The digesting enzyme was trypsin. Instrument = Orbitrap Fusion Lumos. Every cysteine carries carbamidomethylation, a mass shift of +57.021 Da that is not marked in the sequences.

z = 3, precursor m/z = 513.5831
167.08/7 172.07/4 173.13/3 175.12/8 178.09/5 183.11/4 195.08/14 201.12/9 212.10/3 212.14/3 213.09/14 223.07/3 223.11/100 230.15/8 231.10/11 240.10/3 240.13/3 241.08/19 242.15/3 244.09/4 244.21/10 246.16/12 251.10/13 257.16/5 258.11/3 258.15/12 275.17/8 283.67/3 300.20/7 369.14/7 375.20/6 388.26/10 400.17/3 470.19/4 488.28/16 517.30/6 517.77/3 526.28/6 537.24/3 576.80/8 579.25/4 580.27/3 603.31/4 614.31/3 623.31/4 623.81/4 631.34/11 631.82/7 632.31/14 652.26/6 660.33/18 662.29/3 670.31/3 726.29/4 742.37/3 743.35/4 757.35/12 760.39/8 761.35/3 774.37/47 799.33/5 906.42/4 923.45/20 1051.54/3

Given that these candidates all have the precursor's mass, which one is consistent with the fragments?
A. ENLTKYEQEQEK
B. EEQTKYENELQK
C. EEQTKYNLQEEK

The answer is B. Matching b and y ions: 2 for A, 9 for B and 5 for C.

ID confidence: confident
Peak labels: y2 at 275.17; y3 at 388.26; y4 at 517.30; y5 at 631.34; y6 at 760.39; y7 at 923.45; y8 at 1051.54; y8^2 at 526.28; y9^2 at 576.80; y2-H2O at 257.16; y2-NH3 at 258.15; y5-NH3 at 614.31; y6-H2O at 742.37; y6-NH3 at 743.35; y7-NH3 at 906.42; y8-NH3^2 at 517.77; y10-H2O^2 at 631.82; y10-NH3^2 at 632.31; b2-H2O at 241.08; b3-H2O at 369.14; b4-H2O at 470.19; b6-H2O at 761.35; a2 at 231.10
Looks chimeric with: SYNGDLEAR (2+, m/z 512.74): y1 at 175.12; y2 at 246.16; b2 at 251.10; y3 at 375.20; y4 at 488.28; y5 at 603.31; y6 at 660.33; y7 at 774.37